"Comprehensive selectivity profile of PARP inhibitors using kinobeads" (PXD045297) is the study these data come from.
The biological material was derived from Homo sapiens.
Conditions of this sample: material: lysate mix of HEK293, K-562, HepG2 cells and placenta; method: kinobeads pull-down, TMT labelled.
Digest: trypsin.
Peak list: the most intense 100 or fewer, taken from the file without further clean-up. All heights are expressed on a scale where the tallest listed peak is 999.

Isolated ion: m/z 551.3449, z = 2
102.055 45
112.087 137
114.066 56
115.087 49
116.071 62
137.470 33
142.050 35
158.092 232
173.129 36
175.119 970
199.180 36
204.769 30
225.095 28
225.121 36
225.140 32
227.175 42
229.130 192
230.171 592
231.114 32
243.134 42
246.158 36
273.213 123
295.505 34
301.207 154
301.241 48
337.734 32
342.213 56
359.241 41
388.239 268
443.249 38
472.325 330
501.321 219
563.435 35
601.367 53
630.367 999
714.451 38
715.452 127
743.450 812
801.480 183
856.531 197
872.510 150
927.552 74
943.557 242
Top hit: [+229.1629]-ASIELLAR (0.99)
Elemental formula: C46[13C]4H89N12[15N]O14
Theoretical neutral mass: 1100.6756 Da
Explained intensity: 85%
Protein: Serine/threonine-protein kinase B-raf (BRAF, P15056)
Residues: 712-719
Organism: Homo sapiens
Measured neutral mass: 1100.675 Da
Order not shown by the fragments: none
Peak identities:
- 102.055: Imm-E
- 112.087: Imm-R-NH3
- 158.092: y1-NH3
- 175.119: y1
- 199.180: internal LL-CO
- 227.175: internal LL
- 229.130: y2-NH3
- 230.171: whole tag
- 243.134: internal IE
- 246.158: y2
- 273.213: a1
- 301.207: b1
- 342.213: y3-NH3
- 359.241: y3
- 388.239: b2
- 443.249: internal SIEL
- 472.325: y4
- 501.321: b3
- 601.367: y5
- 630.367: b4
- 714.451: y6
- 715.452: a5
- 743.450: b5
- 801.480: y7
- 856.531: b6